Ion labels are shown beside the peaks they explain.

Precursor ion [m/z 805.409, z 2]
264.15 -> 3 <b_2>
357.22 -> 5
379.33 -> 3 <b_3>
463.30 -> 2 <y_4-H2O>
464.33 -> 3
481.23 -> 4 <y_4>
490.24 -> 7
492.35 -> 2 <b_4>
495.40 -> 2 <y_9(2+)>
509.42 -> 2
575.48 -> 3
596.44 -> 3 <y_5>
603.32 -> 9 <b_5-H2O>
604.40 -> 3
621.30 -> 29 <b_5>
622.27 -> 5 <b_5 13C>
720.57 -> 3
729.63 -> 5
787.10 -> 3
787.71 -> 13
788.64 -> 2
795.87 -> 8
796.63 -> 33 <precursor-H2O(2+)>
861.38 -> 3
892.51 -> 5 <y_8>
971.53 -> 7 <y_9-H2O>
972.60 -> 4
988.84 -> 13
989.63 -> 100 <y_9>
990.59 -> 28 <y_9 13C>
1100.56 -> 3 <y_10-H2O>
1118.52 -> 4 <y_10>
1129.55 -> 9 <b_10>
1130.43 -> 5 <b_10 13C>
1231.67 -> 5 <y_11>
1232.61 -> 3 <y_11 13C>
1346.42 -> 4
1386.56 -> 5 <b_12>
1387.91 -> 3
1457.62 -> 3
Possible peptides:
- K(+6)EDLEPPAQDQEAK(+6) (99%)
Theoretical neutral mass: 1608.8034 Da; Matched intensity: 75%; Bonds covered: 8 of 13; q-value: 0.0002; Protein's organism: Mus musculus; Residues the ladder does not order: K1-E2, P7-Q9, Q11-E12, A13-K14

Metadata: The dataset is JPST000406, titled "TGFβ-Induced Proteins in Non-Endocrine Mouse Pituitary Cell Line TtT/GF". The sample material stems from Mus musculus. Experimental condition: strain: TtT/GF; material: cultured cells; silac mix: vehicle (light) and SB431542 TGFβ receptor I inhibitor (heavy); fraction: fraction 2. The protein sample was treated with trypsin for digestion. Acquired on LTQ Orbitrap. MS2 resolution: low (0.5 m/z tolerance).